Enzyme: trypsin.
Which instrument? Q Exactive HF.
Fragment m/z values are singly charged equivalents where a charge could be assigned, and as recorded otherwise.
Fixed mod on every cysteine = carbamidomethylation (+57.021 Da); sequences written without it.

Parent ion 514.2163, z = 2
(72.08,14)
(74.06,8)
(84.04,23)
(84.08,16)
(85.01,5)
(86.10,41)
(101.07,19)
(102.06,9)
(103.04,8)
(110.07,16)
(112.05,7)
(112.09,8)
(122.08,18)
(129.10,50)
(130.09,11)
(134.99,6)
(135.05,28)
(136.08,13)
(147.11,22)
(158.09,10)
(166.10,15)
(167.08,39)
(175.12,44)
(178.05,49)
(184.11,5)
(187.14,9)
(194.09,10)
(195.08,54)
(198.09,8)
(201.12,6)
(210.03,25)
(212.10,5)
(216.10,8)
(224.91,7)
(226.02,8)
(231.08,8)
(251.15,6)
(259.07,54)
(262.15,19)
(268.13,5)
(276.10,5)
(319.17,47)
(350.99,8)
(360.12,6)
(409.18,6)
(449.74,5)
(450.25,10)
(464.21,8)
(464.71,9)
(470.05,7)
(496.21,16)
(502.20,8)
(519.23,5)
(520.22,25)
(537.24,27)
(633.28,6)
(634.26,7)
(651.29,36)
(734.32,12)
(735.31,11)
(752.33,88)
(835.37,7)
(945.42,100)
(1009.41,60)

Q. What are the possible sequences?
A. QM[+15.9949]TNW[+31.9898]GSR [high]

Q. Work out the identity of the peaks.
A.
74.06: T immonium
84.04: Q-NH3 immonium
101.07: a1
112.09: R-NH3 immonium
158.09: y1-NH3
175.12: y1
212.10: b2-CH4SO
259.07: b2-NH3
262.15: y2
276.10: b2
319.17: y3
360.12: b3-NH3
519.23: y4-H2O
520.22: y4-NH3
537.24: y4
633.28: y5-H2O
634.26: y5-NH3
651.29: y5
734.32: y6-H2O
735.31: y6-NH3
752.33: y6
835.37: y7-CH4SO

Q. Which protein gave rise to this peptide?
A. Citrate/oxoglutarate carrier protein (YHM2, Q04013, Saccharomyces cerevisiae), residues 182 to 189.